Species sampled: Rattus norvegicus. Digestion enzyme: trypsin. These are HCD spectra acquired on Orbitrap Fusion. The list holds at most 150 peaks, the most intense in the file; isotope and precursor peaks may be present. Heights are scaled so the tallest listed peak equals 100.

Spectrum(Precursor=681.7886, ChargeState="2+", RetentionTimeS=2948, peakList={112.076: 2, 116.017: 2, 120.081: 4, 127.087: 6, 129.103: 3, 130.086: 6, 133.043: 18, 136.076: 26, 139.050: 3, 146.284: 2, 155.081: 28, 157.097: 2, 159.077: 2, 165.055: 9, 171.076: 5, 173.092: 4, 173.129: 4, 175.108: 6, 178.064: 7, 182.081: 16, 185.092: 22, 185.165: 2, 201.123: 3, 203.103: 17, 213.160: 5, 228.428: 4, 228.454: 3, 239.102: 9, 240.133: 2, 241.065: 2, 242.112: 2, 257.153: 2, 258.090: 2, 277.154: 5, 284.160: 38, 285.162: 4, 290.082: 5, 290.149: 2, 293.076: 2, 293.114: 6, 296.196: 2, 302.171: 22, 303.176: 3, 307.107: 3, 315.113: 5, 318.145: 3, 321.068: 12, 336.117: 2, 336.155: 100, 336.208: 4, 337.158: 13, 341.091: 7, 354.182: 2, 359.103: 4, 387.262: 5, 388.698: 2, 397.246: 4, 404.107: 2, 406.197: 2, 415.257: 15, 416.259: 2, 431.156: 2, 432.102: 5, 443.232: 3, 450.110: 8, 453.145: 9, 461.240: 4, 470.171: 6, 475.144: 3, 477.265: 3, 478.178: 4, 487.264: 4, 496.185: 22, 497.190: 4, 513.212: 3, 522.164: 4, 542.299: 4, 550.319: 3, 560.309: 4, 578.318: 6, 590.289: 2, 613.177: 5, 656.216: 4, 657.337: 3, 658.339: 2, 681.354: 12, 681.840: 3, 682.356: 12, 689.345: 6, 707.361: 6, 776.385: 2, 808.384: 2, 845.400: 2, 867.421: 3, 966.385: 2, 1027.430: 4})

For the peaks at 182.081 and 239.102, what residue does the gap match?
It works out to 57.021, which fits glycine (G) (residue mass 57.021).

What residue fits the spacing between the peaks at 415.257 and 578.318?
Measured gap 163.061 versus residue mass 163.063: a match to tyrosine (Y).

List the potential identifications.
TTVLYEC[Carbamidomethyl]C[Carbamidomethyl]PGY
Assignment confidence: 0.99
Alternatives: none

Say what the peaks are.
y1 182.081 | y2 239.102 | y3 336.155 | y4 496.185 | y5 656.216 | b2 203.103 | b3 302.171 | b4 415.257 | b5 578.318 | b6 707.361 | b8 1027.430 | y3-H2O 318.145 | y4-H2O 478.178 | b2-H2O 185.092 | b3-H2O 284.160 | b4-H2O 397.246 | b5-H2O 560.309 | b6-H2O 689.345 | a2 175.108 | a4 387.262 | int. PG-CO 127.087 | int. PG 155.081 | int. TV-CO 173.129 | int. VL-CO 185.165 | int. TV 201.123 | int. VL 213.160 | int. C[Carbamidomethyl]P 258.090 | int. LY 277.154 | int. EC[Carbamidomethyl] 290.082 | int. C[Carbamidomethyl]C[Carbamidomethyl]-CO 293.076 | int. YE 293.114 | int. C[Carbamidomethyl]PG 315.113 | int. C[Carbamidomethyl]C[Carbamidomethyl] 321.068 | int. LYE 406.197 | int. EC[Carbamidomethyl]C[Carbamidomethyl]-H2O 432.102 | int. EC[Carbamidomethyl]C[Carbamidomethyl] 450.110 | int. YEC[Carbamidomethyl] 453.145 | int. C[Carbamidomethyl]C[Carbamidomethyl]PG 475.144 | int. YEC[Carbamidomethyl]C[Carbamidomethyl] 613.177 | Imm-C(cam) 133.043 | Imm-Y 136.076 | b3-H2O isotope 285.162 | b3 isotope 303.176 | y3 isotope 337.158 | b4 isotope 416.259 | y4 isotope 497.190

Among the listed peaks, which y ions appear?
y1, y2, y3, y4 and y5.

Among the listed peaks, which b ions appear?
b2, b3, b4, b5, b6 and b8.